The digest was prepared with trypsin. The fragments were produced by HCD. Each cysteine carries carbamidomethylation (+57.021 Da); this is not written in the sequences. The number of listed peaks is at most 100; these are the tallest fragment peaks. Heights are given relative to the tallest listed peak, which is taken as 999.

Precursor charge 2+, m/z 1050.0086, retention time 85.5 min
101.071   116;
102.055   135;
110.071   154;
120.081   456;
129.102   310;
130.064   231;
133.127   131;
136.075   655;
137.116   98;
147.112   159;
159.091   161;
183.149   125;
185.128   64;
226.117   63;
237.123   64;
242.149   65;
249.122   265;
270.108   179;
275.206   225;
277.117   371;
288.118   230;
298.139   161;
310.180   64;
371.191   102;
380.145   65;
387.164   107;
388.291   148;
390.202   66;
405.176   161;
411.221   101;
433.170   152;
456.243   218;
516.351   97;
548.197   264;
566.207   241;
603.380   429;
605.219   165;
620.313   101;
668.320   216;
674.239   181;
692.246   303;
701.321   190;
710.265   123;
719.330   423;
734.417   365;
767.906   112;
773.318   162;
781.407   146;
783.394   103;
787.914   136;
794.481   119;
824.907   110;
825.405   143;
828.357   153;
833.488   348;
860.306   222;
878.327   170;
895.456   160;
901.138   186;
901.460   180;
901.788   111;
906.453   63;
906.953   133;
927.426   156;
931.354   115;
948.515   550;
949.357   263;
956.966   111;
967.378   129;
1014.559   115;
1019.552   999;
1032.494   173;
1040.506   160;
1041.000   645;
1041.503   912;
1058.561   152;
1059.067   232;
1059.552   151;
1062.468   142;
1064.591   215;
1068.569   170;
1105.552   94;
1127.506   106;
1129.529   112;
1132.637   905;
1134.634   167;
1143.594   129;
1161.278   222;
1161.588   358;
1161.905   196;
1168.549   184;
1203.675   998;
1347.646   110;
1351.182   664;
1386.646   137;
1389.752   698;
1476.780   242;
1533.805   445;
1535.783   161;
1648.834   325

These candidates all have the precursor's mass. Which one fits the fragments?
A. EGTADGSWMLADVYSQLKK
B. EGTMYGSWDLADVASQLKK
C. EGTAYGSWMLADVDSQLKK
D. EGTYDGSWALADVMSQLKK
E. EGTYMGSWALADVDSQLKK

Chosen: D (EGTYDGSWALADVMSQLKK). Number of matched b and y ions: 8 for A, 8 for B, 8 for C, 21 for D and 10 for E.

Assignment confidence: near certain, 99%
Annotated peaks:
m/z 101.071: imm Q
m/z 102.055: a_1
m/z 129.102: y_1-H2O
m/z 136.075: imm Y
m/z 147.112: y_1
m/z 159.091: imm W
m/z 185.128: int(AL)
m/z 242.149: int(QL)
m/z 270.108: b_3-H2O
m/z 275.206: y_2
m/z 288.118: b_3
m/z 371.191: int(ALAD)
m/z 380.145: int(TYD)
m/z 388.291: y_3
m/z 433.170: b_4-H2O
m/z 516.351: y_4
m/z 548.197: b_5-H2O
m/z 566.207: b_5
m/z 603.380: y_5
m/z 605.219: b_6-H2O
m/z 692.246: b_7-H2O
m/z 710.265: b_7
m/z 734.417: y_6
m/z 833.488: y_7
m/z 878.327: b_8-H2O
m/z 906.453: y_16^2
m/z 906.953: y_16^2 M+1
m/z 948.515: y_8
m/z 949.357: b_9-H2O
m/z 956.966: y_17^2
m/z 967.378: b_9
m/z 1019.552: y_9
m/z 1041.000: p-H2O^2
m/z 1041.503: p-H2O^2 M+1
m/z 1132.637: y_10
m/z 1203.675: y_11
m/z 1389.752: y_12
m/z 1476.780: y_13
m/z 1533.805: y_14
m/z 1648.834: y_15